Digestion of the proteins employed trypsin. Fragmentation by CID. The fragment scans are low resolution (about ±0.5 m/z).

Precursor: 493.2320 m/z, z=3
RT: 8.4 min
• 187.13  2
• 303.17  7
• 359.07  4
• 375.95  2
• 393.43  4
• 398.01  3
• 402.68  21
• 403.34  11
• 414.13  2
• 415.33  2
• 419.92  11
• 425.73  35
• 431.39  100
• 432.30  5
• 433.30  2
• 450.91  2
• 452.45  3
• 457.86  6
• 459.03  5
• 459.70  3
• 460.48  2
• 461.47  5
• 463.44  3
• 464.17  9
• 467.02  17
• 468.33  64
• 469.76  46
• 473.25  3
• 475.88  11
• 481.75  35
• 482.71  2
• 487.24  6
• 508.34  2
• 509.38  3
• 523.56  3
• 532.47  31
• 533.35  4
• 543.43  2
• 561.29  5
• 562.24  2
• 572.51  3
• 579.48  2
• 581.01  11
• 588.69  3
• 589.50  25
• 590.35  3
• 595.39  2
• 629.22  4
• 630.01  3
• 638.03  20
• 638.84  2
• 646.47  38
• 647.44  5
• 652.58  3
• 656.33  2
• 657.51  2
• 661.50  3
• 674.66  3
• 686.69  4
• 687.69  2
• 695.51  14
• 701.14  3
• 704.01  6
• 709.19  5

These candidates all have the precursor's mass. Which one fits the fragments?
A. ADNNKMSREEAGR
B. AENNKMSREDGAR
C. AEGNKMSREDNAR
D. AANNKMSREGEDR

It's A: ADNNKMSREEAGR. Matched b and y ions per candidate: 18 for A, 6 for B, 3 for C and 6 for D.

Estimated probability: 99%
Fragment annotation: [(187.13, "b2"), (303.17, "y3"), (402.68, "y7++"), (431.39, "y11+++"), (468.33, "y8++"), (469.76, "y12+++"), (532.47, "y9++"), (561.29, "y5"), (562.24, "y5 M+1"), (589.50, "y10++"), (646.47, "y11++")]